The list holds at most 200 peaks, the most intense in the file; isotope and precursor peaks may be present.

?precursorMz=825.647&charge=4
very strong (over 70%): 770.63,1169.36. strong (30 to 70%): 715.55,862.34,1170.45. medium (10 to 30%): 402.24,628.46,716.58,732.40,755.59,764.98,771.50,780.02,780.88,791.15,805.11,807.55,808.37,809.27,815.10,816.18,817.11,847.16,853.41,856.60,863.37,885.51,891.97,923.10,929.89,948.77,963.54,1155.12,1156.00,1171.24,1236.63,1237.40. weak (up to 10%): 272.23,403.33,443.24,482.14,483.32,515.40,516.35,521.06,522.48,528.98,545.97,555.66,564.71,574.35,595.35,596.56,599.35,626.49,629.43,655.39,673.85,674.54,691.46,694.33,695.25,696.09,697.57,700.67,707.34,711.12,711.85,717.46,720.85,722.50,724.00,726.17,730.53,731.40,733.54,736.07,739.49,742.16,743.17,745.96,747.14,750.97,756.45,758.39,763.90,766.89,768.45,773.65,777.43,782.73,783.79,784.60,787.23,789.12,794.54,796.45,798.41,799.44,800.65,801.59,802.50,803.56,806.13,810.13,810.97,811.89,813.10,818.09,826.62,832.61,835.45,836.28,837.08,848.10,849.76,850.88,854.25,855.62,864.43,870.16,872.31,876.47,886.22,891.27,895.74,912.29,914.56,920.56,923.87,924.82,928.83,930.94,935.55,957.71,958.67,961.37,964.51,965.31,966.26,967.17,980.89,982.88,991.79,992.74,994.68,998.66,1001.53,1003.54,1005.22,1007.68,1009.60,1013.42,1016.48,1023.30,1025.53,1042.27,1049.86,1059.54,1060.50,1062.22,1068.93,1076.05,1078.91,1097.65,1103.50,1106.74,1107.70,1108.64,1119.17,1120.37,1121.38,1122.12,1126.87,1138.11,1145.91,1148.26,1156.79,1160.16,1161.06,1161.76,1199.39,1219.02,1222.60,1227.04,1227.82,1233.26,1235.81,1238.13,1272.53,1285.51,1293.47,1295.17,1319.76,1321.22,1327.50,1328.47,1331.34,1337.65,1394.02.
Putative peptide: VGTRC[+57.0215]C[+57.0215]TKPESERMPC[+71.0371]TEDYLSLILNR - 80%
What each peak is:
y3	402.24
y3 isotope	403.33
y4	515.40
b5	574.35
y5	628.46
y5 isotope	629.43
y6	715.55
y6 isotope	716.58
b19 3+	770.63
y19 3+	780.02
b7	835.45
b7 isotope	836.28
b14 2+	847.16
b21 3+	862.34
b8	963.54
b8 isotope	964.51
y9	1106.74
y9 isotope	1107.70
b19 2+	1155.12
y19 2+	1169.36
y10	1235.81
b20 2+	1236.63

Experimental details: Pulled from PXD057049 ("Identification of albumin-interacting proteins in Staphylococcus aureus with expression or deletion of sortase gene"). Source species: Staphylococcus aureus. The peptides come from proteins digested with trypsin. Tandem mass spectra were obtained on LTQ Orbitrap Elite by means of CID fragmentation. The fragment scans are low resolution (about ±0.5 m/z).